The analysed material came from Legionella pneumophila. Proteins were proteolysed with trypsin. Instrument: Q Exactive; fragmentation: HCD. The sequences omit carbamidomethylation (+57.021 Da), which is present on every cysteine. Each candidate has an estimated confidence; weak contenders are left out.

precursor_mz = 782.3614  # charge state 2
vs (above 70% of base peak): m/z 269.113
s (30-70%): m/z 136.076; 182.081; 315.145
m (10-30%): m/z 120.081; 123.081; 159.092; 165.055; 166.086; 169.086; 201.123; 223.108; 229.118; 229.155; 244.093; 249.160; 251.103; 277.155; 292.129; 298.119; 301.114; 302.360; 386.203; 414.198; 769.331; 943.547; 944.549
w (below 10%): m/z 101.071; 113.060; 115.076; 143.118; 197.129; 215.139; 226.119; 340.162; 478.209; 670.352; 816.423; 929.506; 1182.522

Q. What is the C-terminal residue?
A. Y, that is, tyrosine.

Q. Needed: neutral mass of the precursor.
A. Mass (neutral) 1562.708 Da, computed as (m/z − 1.00728) × 2.

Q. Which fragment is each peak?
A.
182.08	y1 +Y
269.11	y2 +S
315.15	b2 +WQ
478.21	b3 +Y
769.33	b5 +QY
1182.52	b9
251.10	y2-H2O
298.12	b2-NH3
201.12	internal IS
229.12	internal LD
244.09	internal DQ
249.16	internal YL-CO
277.16	internal YL
292.13	internal QY
301.11	internal DQG
386.20	internal QGIS
414.20	internal LDQG
101.07	imm. Q
136.08	imm. Y
159.09	imm. W

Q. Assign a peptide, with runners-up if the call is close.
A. WQYQYLDQGISY (high, 99%)

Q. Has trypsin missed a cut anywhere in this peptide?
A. No.

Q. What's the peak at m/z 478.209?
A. The peak at m/z 478.209 belongs to b3, i.e. the first 3 residues (WQY), charge 1+.

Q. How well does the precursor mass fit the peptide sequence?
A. Taking 782.3594 as the calculated m/z, the error equals +2.6 ppm.